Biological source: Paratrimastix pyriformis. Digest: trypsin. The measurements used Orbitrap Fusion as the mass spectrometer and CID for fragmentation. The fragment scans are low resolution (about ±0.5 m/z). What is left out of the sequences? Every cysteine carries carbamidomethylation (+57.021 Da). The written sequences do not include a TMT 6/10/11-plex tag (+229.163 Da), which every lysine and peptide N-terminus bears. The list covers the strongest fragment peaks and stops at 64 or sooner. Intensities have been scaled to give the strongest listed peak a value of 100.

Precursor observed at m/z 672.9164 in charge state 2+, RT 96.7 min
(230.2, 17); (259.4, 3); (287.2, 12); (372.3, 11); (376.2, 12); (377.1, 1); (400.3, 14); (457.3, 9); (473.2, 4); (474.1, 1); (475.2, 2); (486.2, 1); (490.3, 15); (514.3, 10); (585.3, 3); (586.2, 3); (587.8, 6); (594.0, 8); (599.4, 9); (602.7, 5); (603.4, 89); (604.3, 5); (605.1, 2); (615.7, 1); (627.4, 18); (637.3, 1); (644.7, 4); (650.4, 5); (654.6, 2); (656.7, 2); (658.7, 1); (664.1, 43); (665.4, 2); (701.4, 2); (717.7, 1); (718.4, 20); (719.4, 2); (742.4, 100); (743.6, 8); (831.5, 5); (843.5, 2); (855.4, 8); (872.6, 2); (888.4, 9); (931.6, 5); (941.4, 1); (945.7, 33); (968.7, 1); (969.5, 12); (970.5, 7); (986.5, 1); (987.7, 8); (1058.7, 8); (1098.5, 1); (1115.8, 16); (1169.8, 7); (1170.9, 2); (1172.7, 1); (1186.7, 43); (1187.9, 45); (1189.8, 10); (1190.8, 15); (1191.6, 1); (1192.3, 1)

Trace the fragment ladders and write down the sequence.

The precursor is at m/z 672.9164, its charge is 2+, and its neutral mass is 1343.818 Da.

Beginning at water plus a proton (19.018), read the y ions from the C-terminus:
y1 376.2: +357.2 = K(+229.16)
y2 490.3: +114.1 = N
y3 603.4: +113.1 = L/I
y4 718.4: +115.0 = D
y5 831.5: +113.1 = L/I
y6 888.4: +56.9 = G
y7 945.7: +57.3 = G
y8 1058.7: +113.0 = L/I
Subtract the last y ion from the whole peptide (MH+): 286.1 = G with the terminal +229.16

Starting from a proton (1.007), the b series reads from the N-terminus:
b1 287.2: +286.2 = G with the terminal +229.16
b2 400.3: +113.1 = L/I
b3 457.3: +57.0 = G
b4 514.3: +57.0 = G
b5 627.4: +113.1 = L/I
b6 742.4: +115.0 = D
b7 855.4: +113.0 = L/I
b8 969.5: +114.1 = N
From the final b ion to the full peptide (MH+, water subtracted): 357.3 = K(+229.16)

The peptide assignment is GLGGIDLNK, for which the calculated mass is 1343.818 Da. Caveat: nothing in these steps tells L from I.

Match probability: 99%
Identified fragments:
y(1)	376.2
y(2)	490.3
y(3)	603.4
y(4)	718.4
y(5)	831.5
y(6)	888.4
y(7)	945.7
y(8)	1058.7
b(1)	287.2
b(2)	400.3
b(3)	457.3
b(4)	514.3
b(5)	627.4
b(6)	742.4
b(7)	855.4
b(8)	969.5
y(3)-H2O	585.3
y(4)-NH3	701.4
a(2)	372.3
a(5)	599.4
p-H2O 2+	664.1
y(1) M+1	377.1
y(3) M+1	604.3
y(4) M+1	719.4
b(8) M+1	970.5